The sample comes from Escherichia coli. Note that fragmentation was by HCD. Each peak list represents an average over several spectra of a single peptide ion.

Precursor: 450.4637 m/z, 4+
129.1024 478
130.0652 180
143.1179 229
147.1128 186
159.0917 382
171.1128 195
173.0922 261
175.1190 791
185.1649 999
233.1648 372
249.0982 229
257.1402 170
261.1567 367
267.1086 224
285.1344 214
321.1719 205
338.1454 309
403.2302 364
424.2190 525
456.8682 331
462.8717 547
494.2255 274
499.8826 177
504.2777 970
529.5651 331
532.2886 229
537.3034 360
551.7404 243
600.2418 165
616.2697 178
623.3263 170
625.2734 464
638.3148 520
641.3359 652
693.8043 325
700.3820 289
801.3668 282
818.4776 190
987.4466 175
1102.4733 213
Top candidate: LVAEHFDWC[Carbamidomethyl]HTIDR, 99%
Modified residues: carbamidomethylation on C9
Formula: C80H115N23O23S
Protein: Pyridoxal phosphate homeostasis protein (yggS, P67080)
Taxon: Escherichia coli
Residues the ladder does not order: L1-V2, A3-E4, I12-D13
Fragment annotation:
129.1024 478 ?
130.0652 180 ?
143.1179 229 internal VA-CO
147.1128 186 ?
159.0917 382 Imm-W
171.1128 195 internal VA
173.0922 261 ?
175.1190 791 y1
185.1649 999 a2
233.1648 372 ?
249.0982 229 internal EH-H2O
257.1402 170 internal HF-CO
261.1567 367 ?
267.1086 224 internal EH
285.1344 214 internal HF
321.1719 205 y5^2
338.1454 309 internal AEH
403.2302 364 y3
424.2190 525 ?
456.8682 331 ?
462.8717 547 y10^3
494.2255 274 y7^2
499.8826 177 ?
504.2777 970 y4
529.5651 331 y12^3
532.2886 229 b5-H2O
537.3034 360 ?
551.7404 243 y8^2
600.2418 165 ?
616.2697 178 y9-H2O^2
623.3263 170 y5-H2O
625.2734 464 y9^2
638.3148 520 ?
641.3359 652 y5
693.8043 325 y10^2
700.3820 289 ?
801.3668 282 y6
818.4776 190 ?
987.4466 175 y7
1102.4733 213 y8